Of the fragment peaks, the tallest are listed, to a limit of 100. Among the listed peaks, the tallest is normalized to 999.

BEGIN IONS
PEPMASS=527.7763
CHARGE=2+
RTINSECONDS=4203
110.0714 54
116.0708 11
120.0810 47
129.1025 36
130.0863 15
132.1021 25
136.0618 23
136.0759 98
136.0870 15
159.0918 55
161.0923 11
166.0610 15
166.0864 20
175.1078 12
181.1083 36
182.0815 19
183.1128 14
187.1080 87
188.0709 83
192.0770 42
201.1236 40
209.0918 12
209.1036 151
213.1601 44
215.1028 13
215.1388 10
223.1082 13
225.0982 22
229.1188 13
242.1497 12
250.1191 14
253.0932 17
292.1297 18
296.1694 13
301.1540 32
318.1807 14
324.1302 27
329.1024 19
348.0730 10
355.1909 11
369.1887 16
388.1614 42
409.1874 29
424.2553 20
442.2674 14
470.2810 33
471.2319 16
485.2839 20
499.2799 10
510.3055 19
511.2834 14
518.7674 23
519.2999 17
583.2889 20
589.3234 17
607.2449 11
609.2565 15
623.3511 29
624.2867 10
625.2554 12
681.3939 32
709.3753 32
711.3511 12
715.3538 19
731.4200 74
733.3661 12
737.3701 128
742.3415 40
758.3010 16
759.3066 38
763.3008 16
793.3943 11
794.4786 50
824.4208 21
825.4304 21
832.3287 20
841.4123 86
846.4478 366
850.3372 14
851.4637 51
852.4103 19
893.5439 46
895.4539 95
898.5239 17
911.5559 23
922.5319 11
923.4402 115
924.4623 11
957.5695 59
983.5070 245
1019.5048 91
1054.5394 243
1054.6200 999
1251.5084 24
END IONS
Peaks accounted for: y1 132.1021, y2 318.1807, y6 731.4200, y7 846.4478, y8 983.5070, b2 209.1036, b3 324.1302, b6 624.2867, b7 737.3701, b7^2 369.1887, a2 181.1083, a7 709.3753, p-H2O^2 518.7674, p 1054.5394, immonium H 110.0714, immonium W 159.0918
Best match: AHDGRSLWL, 0.99
Modifications: none
Chemical formula: C47H71N15O13
Precursor error: +2.3 ppm
Source protein: Polyamine deacetylase HDAC10 (HDAC10, Q969S8)
Protein positions: 521-529
Order not shown by the fragments: G4-S6

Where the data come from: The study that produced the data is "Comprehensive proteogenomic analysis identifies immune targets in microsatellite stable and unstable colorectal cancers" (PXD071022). The sample derives from Homo sapiens. Conditions of this sample: material: primary tumor tissue (colon); clinical group: colorectal adenocarcinoma; extract: HLA class I peptides (W6/32 immunoprecipitation). Take into account that no protease digestion was applied to these peptides. Mass spectrometer used: Orbitrap Ascend.